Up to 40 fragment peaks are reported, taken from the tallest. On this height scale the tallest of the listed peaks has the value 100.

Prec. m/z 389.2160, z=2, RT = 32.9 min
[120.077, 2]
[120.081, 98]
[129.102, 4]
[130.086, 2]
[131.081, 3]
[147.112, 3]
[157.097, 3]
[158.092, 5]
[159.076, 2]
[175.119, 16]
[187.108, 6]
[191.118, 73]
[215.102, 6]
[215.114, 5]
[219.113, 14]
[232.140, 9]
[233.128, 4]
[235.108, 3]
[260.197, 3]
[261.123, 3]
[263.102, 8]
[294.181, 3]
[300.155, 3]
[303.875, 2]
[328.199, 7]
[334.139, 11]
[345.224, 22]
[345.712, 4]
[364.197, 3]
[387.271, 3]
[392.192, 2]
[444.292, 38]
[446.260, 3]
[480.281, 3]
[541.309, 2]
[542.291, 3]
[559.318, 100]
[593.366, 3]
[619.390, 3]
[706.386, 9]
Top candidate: AFDVLGR
Match probability: 99%
Molecular formula: C35H56N10O10; Theoretical neutral mass: 776.4181 Da; Share of listed intensity explained: 88%; Backbone bonds with an ion: 6 of 6; Neutral mass: 776.417 Da
Peaks accounted for: 120.081 immonium F, 158.092 y1-NH3, 175.119 y1, 187.108 internal DV-CO, 191.118 a2, 215.102 internal DV, 215.114 y2-NH3, 219.113 b2, 232.140 y2, 235.108 internal FD-CO, 263.102 internal FD, 328.199 y3-NH3, 334.139 b3, 345.224 y3, 444.292 y4, 541.309 y5-H2O, 542.291 y5-NH3, 559.318 y5, 706.386 y6

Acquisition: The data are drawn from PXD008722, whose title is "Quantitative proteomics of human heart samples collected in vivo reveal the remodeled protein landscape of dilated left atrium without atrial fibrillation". The sample is from Homo sapiens. Proteins were proteolysed with trypsin. The instrument in this experiment was Q Exactive; ions were fragmented by HCD.